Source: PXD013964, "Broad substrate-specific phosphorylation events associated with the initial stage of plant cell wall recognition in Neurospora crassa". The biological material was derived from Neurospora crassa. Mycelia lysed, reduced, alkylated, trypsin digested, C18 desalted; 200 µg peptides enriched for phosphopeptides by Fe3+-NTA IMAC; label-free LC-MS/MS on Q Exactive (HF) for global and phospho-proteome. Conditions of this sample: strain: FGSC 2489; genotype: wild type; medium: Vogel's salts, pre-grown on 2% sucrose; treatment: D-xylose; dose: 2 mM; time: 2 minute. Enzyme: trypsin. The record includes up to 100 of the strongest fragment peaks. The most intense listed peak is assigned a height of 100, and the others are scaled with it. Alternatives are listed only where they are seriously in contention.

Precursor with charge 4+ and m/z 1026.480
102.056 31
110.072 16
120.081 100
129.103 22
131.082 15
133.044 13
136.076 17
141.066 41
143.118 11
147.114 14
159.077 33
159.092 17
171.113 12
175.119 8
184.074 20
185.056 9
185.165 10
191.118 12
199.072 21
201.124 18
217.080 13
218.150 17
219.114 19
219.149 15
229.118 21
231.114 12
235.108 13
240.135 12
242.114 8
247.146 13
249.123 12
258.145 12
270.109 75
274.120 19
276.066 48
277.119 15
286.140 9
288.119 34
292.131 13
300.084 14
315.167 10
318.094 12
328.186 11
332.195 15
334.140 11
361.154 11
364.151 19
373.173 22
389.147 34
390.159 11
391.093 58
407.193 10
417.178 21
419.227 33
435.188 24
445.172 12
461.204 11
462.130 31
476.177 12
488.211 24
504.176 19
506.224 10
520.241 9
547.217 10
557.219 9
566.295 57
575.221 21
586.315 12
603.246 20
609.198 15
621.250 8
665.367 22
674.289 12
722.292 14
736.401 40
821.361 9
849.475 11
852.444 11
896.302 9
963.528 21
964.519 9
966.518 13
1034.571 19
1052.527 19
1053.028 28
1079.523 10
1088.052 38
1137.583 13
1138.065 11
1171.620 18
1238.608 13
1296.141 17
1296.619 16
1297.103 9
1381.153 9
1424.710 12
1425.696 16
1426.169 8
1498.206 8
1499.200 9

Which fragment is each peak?
102.056 -> immonium E, 110.072 -> immonium H, 120.081 -> immonium F, 129.103 -> y1-H2O, 131.082 -> a2, 133.044 -> immonium C(cam), 141.066 -> b2-H2O, 143.118 -> GL-CO internal, 147.114 -> y1, 159.077 -> b2, 171.113 -> GL internal, 191.118 -> FA-CO internal, 199.072 -> SE-H2O internal, 201.124 -> y2-NH3, 217.080 -> SE internal, 218.150 -> y2, 219.114 -> FA internal, 219.149 -> VF-CO internal, 229.118 -> DI internal, 235.108 -> FS internal, 240.135 -> EK-H2O internal, 247.146 -> VF internal, 249.123 -> EF-CO internal, 258.145 -> EK internal, 270.109 -> b3-H2O, 274.120 -> FSG-H2O internal, 276.066 -> DC[Carbamidomethyl] internal, 277.119 -> EF internal, 286.140 -> GLD internal, 288.119 -> b3, 292.131 -> FSG internal, 300.084 -> DSD-H2O internal, 315.167 -> y3-NH3, 318.094 -> DSD internal, 328.186 -> DIV internal, 332.195 -> y3, 334.140 -> FAD internal, 364.151 -> SEF internal, 373.173 -> SGLD internal, 389.147 -> C[Carbamidomethyl]DI internal, 391.093 -> DC[Carbamidomethyl]D internal, 407.193 -> a4, 417.178 -> b4-H2O, 419.227 -> y4, 435.188 -> b4, 462.130 -> ADC[Carbamidomethyl]D internal, 488.211 -> b5-H2O, 504.176 -> DC[Carbamidomethyl]DI internal, 506.224 -> b5, 566.295 -> y5, 586.315 -> y11++, 603.246 -> b6-H2O, 621.250 -> b6, 665.367 -> y6, 736.401 -> y7, 849.475 -> y8, 852.444 -> y15++, 896.302 -> b8, 963.528 -> y9, 966.518 -> y17++, 1034.571 -> y10, 1052.527 -> y19++, 1053.028 -> y19++ 13C, 1079.523 -> y20-NH3++, 1088.052 -> y20++, 1137.583 -> y21++, 1171.620 -> y11, 1238.608 -> y23++, 1296.141 -> y24++, 1381.153 -> y26++, 1424.710 -> y27++, 1498.206 -> y28++

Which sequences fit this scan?
ASEFADC[Carbamidomethyl]DIVFSGLDSDVAGDVEKEFQHANIAVFSNAK [99%]

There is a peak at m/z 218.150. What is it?
The peak at m/z 218.150 is the ion y2, which here means the last 2 residues (AK), charge 1+.